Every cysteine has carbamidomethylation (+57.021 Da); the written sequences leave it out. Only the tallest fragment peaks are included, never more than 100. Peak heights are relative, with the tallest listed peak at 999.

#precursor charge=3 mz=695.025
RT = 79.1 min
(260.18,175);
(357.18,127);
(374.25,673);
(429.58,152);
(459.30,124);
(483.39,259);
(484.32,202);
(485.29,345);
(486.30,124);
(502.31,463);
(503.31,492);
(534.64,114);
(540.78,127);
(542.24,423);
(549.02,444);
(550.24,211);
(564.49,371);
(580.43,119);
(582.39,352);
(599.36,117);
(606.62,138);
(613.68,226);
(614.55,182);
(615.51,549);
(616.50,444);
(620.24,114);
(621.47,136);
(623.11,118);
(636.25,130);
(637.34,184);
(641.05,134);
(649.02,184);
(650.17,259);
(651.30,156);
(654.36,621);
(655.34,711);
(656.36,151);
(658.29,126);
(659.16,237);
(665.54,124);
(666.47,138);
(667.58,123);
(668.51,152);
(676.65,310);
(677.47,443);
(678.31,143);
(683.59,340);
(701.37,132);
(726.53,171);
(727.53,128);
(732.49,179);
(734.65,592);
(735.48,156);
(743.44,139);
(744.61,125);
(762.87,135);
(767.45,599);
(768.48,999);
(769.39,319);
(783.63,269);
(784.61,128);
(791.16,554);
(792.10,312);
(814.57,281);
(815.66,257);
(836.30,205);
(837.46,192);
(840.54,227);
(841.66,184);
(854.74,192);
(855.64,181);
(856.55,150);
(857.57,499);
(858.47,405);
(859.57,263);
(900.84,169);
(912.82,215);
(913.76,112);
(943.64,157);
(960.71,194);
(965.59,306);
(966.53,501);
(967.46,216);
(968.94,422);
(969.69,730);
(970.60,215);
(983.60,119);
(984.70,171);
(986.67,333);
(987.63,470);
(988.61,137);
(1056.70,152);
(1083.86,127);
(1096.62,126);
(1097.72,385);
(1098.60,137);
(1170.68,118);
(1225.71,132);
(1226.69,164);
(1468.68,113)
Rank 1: unidentified

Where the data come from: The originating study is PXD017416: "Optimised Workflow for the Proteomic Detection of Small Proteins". Biological source: Bacillus subtilis subsp. subtilis str. 168. The sample: strain: 168 trp+; material: cells (intracellular proteins); extract: Lys-C digest; method: LTQ Orbitrap Elite, CID. Fragmentation method: CID. Low-resolution MS/MS; allow 0.5 m/z on fragment masses.